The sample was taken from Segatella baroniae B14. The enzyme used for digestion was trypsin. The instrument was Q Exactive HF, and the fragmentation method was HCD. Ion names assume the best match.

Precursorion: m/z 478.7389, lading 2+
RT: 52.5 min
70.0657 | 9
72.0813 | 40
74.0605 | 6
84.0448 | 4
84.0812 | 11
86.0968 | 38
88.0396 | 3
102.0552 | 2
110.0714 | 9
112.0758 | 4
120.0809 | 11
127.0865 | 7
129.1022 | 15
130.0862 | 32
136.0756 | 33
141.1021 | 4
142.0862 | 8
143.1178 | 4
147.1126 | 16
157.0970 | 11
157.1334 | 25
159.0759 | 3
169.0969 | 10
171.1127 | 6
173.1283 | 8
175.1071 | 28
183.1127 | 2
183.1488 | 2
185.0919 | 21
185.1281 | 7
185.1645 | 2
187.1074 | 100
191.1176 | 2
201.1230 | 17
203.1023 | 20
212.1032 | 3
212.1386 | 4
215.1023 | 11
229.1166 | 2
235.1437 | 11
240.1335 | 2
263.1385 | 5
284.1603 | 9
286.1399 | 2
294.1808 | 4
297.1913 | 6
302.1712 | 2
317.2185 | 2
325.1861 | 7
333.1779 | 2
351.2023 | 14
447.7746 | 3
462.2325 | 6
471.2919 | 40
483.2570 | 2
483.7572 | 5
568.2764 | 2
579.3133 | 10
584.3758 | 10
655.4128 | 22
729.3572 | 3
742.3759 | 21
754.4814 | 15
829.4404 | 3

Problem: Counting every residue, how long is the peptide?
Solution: It has 8 residues.

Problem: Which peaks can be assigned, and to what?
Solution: 147.1126 -> y1 +K | 294.1808 -> y2 +F | 351.2023 -> y3 +G | 579.3133 -> y5 +VE | 742.3759 -> y6 +Y | 215.1023 -> b2 +DV | 129.1022 -> y1-H2O | 130.0862 -> y1-NH3 | 462.2325 -> y4-H2O | 88.0396 -> a1 | 187.1074 -> a2 | 201.1230 -> int(VE-CO) | 229.1166 -> int(VE) | 235.1437 -> int(VY-CO) | 263.1385 -> int(VY) | 286.1399 -> int(VEG) | 72.0813 -> Imm-V | 84.0448 -> Imm-E-H2O | 84.0812 -> Imm-K-NH3 | 102.0552 -> Imm-E | 120.0809 -> Imm-F | 136.0756 -> Imm-Y

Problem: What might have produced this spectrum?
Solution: DVYVEGFK
Posterior probability: 99%
Likely also present: TTVALPGGIK, charge 2, m/z 478.79; its peaks: 203.1023 -> b2 | 302.1712 -> b3 | 317.2185 -> y3 | 471.2919 -> y5 | 584.3758 -> y6 | 655.4128 -> y7 | 754.4814 -> y8